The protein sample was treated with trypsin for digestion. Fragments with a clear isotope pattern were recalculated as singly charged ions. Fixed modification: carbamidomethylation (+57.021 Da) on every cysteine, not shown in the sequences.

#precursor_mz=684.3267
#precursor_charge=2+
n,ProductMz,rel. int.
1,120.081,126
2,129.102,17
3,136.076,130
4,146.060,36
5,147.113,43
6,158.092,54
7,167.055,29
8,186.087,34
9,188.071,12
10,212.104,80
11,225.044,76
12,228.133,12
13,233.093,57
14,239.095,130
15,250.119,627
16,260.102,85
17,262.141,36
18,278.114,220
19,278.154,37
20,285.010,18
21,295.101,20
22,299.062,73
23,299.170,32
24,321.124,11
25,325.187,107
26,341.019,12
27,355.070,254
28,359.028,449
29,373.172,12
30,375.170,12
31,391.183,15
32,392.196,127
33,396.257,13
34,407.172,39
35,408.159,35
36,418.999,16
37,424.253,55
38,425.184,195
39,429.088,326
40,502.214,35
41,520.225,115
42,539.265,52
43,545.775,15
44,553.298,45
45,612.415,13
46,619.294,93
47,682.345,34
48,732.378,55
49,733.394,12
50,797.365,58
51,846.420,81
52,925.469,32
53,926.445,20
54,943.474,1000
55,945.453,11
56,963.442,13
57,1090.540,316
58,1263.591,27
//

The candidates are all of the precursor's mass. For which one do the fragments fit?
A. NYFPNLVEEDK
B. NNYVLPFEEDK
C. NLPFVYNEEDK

NYFPNLVEEDK, choice A.

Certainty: 99%
Fragment assignments:
m/z 147.113: y1+
m/z 262.141: y2+
m/z 391.183: y3+
m/z 520.225: y4+
m/z 619.294: y5+
m/z 732.378: y6+
m/z 846.420: y7+
m/z 943.474: y8+
m/z 1090.540: y9+
m/z 545.775: y9++
m/z 278.114: b2+
m/z 425.184: b3+
m/z 129.102: y1-H2O+
m/z 373.172: y3-H2O+
m/z 502.214: y4-H2O+
m/z 925.469: y8-H2O+
m/z 926.445: y8-NH3+
m/z 260.102: b2-H2O+
m/z 407.172: b3-H2O+
m/z 408.159: b3-NH3+
m/z 250.119: a2+
m/z 212.104: internal-PN
m/z 228.133: internal-NL
m/z 325.187: internal-PNL
m/z 424.253: internal-PNLV
m/z 553.298: internal-PNLVE
m/z 682.345: internal-PNLVEE
m/z 120.081: imm(F)
m/z 136.076: imm(Y)